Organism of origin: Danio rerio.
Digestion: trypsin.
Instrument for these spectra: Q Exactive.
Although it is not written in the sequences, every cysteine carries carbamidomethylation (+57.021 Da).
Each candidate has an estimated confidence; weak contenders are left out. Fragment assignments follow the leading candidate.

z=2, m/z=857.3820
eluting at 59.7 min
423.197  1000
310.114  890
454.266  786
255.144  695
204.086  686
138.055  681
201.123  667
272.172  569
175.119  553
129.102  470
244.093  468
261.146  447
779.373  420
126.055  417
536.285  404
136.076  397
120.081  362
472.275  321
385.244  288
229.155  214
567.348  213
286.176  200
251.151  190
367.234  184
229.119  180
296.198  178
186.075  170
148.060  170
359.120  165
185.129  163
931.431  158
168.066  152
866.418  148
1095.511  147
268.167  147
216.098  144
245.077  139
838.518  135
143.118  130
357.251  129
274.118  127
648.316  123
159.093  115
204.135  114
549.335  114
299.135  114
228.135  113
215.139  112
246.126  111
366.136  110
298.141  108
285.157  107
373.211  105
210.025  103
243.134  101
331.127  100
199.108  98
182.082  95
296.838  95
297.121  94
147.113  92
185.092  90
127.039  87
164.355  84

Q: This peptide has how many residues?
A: The peptide has 15 residues.

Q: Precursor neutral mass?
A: (m/z − 1.00728) × 2 = 1712.749 Da.

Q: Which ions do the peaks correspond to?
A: 148.060 (y1 +E), 261.146 (y2 +L), 310.114 (b3 +DGH), 423.197 (b4 +I), 536.285 (b5 +I), 779.373 (b7 +NE), 1095.511 (b10 +STQ), 243.134 (y2-18), 331.127 (internal-NES), 359.120 (internal-NED)

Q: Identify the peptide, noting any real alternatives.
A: DGHIINESTQNEDLE
Conf.: very strong, 99%